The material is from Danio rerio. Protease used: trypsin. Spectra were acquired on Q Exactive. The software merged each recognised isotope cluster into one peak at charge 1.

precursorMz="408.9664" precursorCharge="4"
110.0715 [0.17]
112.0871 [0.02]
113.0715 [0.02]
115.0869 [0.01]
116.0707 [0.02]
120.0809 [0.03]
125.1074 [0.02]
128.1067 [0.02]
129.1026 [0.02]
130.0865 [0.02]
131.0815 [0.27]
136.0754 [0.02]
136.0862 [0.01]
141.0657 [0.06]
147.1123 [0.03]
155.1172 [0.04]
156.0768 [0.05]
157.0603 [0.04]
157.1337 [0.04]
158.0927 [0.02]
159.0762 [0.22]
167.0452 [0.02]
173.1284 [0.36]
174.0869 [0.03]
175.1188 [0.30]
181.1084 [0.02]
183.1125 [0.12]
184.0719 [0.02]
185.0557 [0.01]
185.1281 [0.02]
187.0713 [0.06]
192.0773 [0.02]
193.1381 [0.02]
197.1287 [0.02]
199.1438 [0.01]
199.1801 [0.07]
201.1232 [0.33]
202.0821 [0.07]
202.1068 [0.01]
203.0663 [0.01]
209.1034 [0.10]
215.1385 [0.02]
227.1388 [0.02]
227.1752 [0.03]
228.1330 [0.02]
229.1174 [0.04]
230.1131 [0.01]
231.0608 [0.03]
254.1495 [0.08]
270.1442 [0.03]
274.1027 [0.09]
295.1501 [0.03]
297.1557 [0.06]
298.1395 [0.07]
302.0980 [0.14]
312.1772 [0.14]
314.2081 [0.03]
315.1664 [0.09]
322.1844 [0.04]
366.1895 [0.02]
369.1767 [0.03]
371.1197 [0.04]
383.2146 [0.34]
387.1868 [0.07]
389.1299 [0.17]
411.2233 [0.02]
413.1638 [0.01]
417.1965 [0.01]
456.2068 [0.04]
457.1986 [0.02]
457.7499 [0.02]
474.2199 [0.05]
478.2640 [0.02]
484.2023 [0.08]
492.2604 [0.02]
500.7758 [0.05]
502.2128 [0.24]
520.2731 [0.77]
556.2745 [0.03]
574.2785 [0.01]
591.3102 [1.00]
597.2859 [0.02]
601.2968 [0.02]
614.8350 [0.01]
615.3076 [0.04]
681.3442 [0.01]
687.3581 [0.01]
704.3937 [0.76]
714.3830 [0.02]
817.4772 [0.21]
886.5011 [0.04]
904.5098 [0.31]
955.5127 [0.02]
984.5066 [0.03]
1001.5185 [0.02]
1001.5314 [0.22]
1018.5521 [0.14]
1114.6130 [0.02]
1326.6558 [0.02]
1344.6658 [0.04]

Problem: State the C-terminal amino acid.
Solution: Arginine, symbol R.

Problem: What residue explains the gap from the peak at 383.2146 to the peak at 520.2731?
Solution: The spacing of 137.0585 matches histidine (H), whose residue mass is 137.0589.

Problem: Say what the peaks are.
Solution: y1+ +R at 175.1188, y2+ +H at 312.1772, y3+ +A at 383.2146, y4+ +H at 520.2731, y5+ +A at 591.3102, y6+ +I at 704.3937, y7+ +L at 817.4772, y8+ +S at 904.5098, y9+ +N at 1018.5521, y12++ +DDL at 681.3442, b2+ +LS at 201.1232, b4+ +AD at 387.1868, b5+ +D at 502.2128, y1-NH3+ at 158.0927, y2-NH3+ at 295.1501, y3-NH3+ at 366.1895, y5-NH3+ at 574.2785, y8-H2O+ at 886.5011, y9-NH3+ at 1001.5314, y9-H2O++ at 500.7758, y10-NH3+ at 1114.6130, y11-H2O++ at 614.8350, y12-NH3+ at 1344.6658, b2-H2O+ at 183.1125, b3-H2O+ at 254.1495, b4-H2O+ at 369.1767, b5-H2O+ at 484.2023, b6-H2O+ at 597.2859, a2+ at 173.1284, a5+ at 474.2199, int(SA-CO) at 131.0815, int(SA-H2O) at 141.0657, int(IA-CO) at 157.1337, int(SA) at 159.0762, int(NS-CO) at 174.0869, int(AH-CO) at 181.1084, int(NS-H2O) at 184.0719, int(IA) at 185.1281, int(AD) at 187.0713, int(LI-CO) at 199.1801, int(NS) at 202.0821, int(DD-CO) at 203.0663, int(AH) at 209.1034, int(LI) at 227.1752, int(LN) at 228.1330, int(DL) at 229.1174, int(DD) at 231.0608, int(SAD) at 274.1027, int(LNS-H2O) at 297.1557, int(ADD) at 302.0980, int(SLI) at 314.2081, int(LNS) at 315.1664, int(IAH) at 322.1844, int(SADD) at 389.1299, int(AHAH) at 417.1965, immonium H at 110.0715, immonium R-NH3 at 112.0871

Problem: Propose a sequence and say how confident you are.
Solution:
#1 LSADDLNSLIAHAHR - 99%

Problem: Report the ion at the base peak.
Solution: The identity of the m/z 591.3102 peak is y5+: the last 5 residues (AHAHR), charge 1+.